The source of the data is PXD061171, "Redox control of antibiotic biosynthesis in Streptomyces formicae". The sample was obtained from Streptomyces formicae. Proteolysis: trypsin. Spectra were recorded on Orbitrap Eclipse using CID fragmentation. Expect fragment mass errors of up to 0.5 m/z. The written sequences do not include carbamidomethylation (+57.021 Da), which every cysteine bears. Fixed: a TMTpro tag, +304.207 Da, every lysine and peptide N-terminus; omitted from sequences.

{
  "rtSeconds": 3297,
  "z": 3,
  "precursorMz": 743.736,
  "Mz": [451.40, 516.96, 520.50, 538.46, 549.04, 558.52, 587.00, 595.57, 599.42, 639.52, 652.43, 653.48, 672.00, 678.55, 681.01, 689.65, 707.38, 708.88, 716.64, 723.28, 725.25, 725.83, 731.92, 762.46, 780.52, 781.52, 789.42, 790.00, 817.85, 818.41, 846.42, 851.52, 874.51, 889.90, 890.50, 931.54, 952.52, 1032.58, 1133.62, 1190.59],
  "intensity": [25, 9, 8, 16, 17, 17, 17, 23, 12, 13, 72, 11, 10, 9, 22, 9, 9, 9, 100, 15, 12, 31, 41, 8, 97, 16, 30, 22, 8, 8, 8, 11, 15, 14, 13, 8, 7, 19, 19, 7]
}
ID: VDLGGGAGTTGSTAGAGGSK [99%]
Modified residues: only the fixed ones; Species: Streptomyces formicae; Precursor neutral mass: 2228.186 Da
Marked peaks:
- 716.64: b14-18^2
- 780.52: y6
- 652.43: y4
- 725.83: b14^2
- 789.42: b16^2
- 451.40: y1
- 681.01: b13-18^2
- 1133.62: b10
- 1032.58: b9
- 587.00: b11-18^2
- 549.04: y10^2
- 558.52: b10-18^2
- 781.52: y6 iso1
- 538.46: y2
- 874.51: b7
- 889.90: b19^2
- 639.52: b12^2
- 599.42: y11^2
- 851.52: y7
- 653.48: y4 iso1
- 516.96: b9^2
- 678.55: y13^2
- 931.54: b8
- 817.85: b17^2
- 846.42: b18^2
- 952.52: y8
- 1190.59: b11